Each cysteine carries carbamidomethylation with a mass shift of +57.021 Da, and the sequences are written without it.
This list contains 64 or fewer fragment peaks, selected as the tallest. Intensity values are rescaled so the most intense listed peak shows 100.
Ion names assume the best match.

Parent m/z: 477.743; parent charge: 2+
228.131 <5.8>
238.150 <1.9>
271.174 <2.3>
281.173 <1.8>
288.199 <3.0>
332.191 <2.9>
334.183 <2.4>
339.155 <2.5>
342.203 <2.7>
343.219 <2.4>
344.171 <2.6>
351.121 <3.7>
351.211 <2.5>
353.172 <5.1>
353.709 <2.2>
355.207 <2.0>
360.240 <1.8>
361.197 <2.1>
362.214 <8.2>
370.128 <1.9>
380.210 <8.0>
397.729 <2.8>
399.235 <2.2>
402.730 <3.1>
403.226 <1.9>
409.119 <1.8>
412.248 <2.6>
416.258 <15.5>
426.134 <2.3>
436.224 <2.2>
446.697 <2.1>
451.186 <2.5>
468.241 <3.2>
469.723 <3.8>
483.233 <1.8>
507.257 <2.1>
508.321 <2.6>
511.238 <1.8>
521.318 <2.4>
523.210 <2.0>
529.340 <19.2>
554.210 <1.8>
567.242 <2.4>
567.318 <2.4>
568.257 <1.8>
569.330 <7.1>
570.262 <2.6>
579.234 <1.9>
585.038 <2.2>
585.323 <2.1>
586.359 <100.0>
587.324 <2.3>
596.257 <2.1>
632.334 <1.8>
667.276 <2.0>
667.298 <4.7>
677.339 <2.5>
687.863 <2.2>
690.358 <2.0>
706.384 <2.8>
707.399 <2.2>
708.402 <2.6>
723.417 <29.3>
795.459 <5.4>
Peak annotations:
228.131 internal GIG
271.174 y2-NH3
288.199 y2
351.121 b3-H2O
362.214 y7^2
397.729 y8^2
399.235 y4-NH3
416.258 y4
529.340 y5
568.257 a6
569.330 y6-NH3
586.359 y6
596.257 b6
667.298 b7
706.384 y7-NH3
723.417 y7
Match: CAHGIGAIR
Match confidence: 99%
Modified residues: only the fixed ones
Theoretical neutral mass: 953.4865 Da
Explained intensity: 63%
Cleavages seen: 7 of 8
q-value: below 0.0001
Precursor neutral mass: 953.471 Da
Peptide ends: one end was not made by the enzyme

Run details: Recorded for this sample: organism: Macaca fascicularis; material: sperm. Cleavage enzyme: trypsin. Instrument used: timsTOF Pro.